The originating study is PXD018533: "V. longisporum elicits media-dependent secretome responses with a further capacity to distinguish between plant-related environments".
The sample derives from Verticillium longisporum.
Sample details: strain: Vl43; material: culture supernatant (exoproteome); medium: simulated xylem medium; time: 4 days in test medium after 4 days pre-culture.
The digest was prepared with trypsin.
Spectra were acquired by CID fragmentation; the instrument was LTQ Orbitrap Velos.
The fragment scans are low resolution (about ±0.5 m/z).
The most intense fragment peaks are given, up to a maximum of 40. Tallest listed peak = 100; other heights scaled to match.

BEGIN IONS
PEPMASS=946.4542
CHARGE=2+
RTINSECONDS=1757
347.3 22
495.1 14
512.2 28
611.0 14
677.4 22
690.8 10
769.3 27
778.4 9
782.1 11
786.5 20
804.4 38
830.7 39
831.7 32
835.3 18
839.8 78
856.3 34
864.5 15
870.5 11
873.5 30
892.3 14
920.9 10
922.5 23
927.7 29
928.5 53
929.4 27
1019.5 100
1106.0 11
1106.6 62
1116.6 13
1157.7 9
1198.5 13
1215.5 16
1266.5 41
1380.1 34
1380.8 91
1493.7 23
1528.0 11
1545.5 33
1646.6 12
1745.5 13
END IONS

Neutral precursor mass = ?
It comes to 1890.894 Da, via (m/z − 1.00728) × 2.

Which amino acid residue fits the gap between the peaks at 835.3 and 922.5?
Subtraction gives 87.2, which matches the residue mass of serine (S) (87.0).

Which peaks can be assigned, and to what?
347.3 y3
495.1 b5-17
512.2 b5
677.4 y6
690.8 y13^2
769.3 b7-17
778.4 y7
786.5 b7
804.4 y15^2
835.3 y8
839.8 y16^2
856.3 b8-17
873.5 b8
922.5 y9
1019.5 y10
1106.6 y11
1198.5 b12-17
1215.5 b12
1266.5 y12
1380.8 y13
1493.7 y14
1545.5 b15
1646.6 b16

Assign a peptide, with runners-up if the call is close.
#1 NVANINC(cam)SPSGTC(cam)GITVK - 99%

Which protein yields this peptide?
Endo-xylogalacturonan hydrolase A like protein (HYQ45_000380, A0A8I3A1A0), residues 359 to 376; it is shared, with other genes numbering 1.